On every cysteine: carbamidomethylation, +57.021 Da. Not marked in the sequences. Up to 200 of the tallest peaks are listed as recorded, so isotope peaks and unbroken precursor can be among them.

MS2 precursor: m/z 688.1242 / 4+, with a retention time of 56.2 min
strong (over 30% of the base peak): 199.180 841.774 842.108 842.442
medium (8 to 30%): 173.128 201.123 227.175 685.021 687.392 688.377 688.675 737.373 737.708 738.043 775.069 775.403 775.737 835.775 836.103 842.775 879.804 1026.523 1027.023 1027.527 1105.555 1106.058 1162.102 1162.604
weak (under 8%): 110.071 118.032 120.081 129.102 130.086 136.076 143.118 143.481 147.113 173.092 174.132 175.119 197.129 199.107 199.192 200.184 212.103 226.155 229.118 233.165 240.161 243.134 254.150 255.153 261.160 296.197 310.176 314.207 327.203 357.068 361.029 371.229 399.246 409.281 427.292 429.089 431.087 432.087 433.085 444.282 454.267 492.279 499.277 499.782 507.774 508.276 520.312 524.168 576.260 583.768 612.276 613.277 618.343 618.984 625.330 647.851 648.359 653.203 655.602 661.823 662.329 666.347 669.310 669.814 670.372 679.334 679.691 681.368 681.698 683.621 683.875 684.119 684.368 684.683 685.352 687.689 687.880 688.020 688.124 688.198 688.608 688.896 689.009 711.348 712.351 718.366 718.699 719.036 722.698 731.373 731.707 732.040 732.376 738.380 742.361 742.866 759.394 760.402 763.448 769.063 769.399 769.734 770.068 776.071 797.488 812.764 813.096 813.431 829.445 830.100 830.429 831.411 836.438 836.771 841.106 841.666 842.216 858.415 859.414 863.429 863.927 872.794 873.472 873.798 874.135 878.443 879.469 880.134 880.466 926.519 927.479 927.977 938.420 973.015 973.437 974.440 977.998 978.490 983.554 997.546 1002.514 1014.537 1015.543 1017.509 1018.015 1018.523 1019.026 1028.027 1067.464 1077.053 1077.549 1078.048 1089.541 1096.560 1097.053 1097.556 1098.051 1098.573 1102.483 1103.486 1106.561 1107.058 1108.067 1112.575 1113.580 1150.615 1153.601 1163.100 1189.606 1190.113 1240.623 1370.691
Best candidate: IISILGTPTKLENEQDAYSRP(+15.99)LFK
Est. probability: 60%
Marked peaks:
mz,ion
842.108,y22^3 13C
841.774,y22^3
842.442,y22^3 13C2
199.180,a2
775.403,y20^3 13C
775.069,y20^3
1026.523,y17^2
737.708,y19^3 13C
1027.023,y17^2 13C
227.175,b2
737.373,y19^3
173.128,int. IS-CO
1106.058,y19^2 13C
775.737,y20^3 13C2
1105.555,y19^2
201.123,int. IS
738.043,y19^3 13C2
842.775,y22^3 13C3
1162.604,y20^2 13C
1027.527,y17^2 13C2
1162.102,y20^2
685.021,y17^3 13C
879.804,y23^3 13C
813.096,y21^3 13C
1106.561,y19^2 13C2
1163.100,y20^2 13C2
314.207,b3
880.134,y23^3 13C2
684.683,y17^3
879.469,y23^3
296.197,b3-H2O
129.102,y1-H2O
685.352,y17^3 13C2
812.764,y21^3
683.875,parent-NH3^4
997.546,y8
1112.575,y9
200.184,a2 13C
409.281,b4-H2O
813.431,y21^3 13C2
261.160,int. LF
718.366,y18^3
1097.556,y19-H2O^2 13C2
120.081,Imm-F
147.113,y1
1018.523,y17-H2O^2 13C2
742.361,y12^2
763.448,y6
427.292,b4
1018.015,y17-H2O^2 13C
776.071,y20^3 13C3
1077.549,y18^2 13C
719.036,y18^3 13C2
1028.027,y17^2 13C3
1097.053,y19-H2O^2 13C
136.076,Imm-Y
1017.509,y17-H2O^2
499.277,y8^2
926.519,y7
880.466,y23^3 13C3
1096.560,y19-H2O^2
1113.580,y9 13C
977.998,y16^2
1077.053,y18^2
927.479,y15^2
688.124,parent^4
718.699,y18^3 13C
683.621,parent-H2O^4
742.866,y12^2 13C
1019.026,y17-H2O^2 13C3
1078.048,y18^2 13C2
863.927,y14^2 13C
1107.058,y19^2 13C3
520.312,y4
927.977,y15^2 13C
1240.623,y10
1098.051,y19-H2O^2 13C3
863.429,y14^2
233.165,int. LF-CO
499.782,y8^2 13C
130.086,y1-NH3
738.380,y19^3 13C3
327.203,int. PTK
243.134,int. LE
174.132,int. IS-CO 13C
371.229,int. KLE
199.107,int. TP

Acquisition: The material is from Caenorhabditis elegans. Sample details: treatment: BS3 cross-linking; dose: 0.5 mM BS3; extract: in-gel trypsin digest of cross-linked bands. The digestion used trypsin. Instrument for these spectra: Orbitrap Ascend.